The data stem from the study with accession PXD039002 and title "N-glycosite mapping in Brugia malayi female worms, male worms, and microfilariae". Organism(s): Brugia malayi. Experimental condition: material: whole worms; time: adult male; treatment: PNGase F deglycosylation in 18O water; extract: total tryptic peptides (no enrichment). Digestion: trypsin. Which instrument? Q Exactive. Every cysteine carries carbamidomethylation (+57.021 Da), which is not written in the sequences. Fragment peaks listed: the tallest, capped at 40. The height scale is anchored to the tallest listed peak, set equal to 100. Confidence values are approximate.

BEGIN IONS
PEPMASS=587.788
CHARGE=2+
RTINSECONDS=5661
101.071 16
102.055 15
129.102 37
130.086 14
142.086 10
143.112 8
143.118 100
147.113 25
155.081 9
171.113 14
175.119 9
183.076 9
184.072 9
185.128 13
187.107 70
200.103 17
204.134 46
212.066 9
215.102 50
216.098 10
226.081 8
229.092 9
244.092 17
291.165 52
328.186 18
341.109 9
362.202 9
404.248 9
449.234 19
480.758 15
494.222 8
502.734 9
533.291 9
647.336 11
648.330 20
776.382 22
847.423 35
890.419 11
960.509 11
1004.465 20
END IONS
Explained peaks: 147.113 y1 +K, 204.134 y2 +G, 291.165 y3 +S, 404.248 y4 +I, 533.291 y5 +E, 647.336 y6 +N, 776.382 y7 +E, 890.419 y8 +N, 1004.465 y9 +N, 502.734 y9 2+, 171.113 b2 +GI, 129.102 y1-H2O, 130.086 y1-NH3, 187.107 y2-NH3, 494.222 y9-NH3 2+, 143.118 a2, 216.098 internal-NE-CO, 226.081 internal-NE-H2O, 229.092 internal-NN, 244.092 internal-NE, 102.055 E immonium
ID: GINNENEISGK
Match confidence: 99%
Runners-up: none
Monoisotopic mass: 1173.5626 Da | Explained intensity: 64% | Cleavages seen: 9 of 10 | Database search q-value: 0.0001 | From protein: Hexokinase (Bm4678, A0A0K0JFP3) | Location: 31-41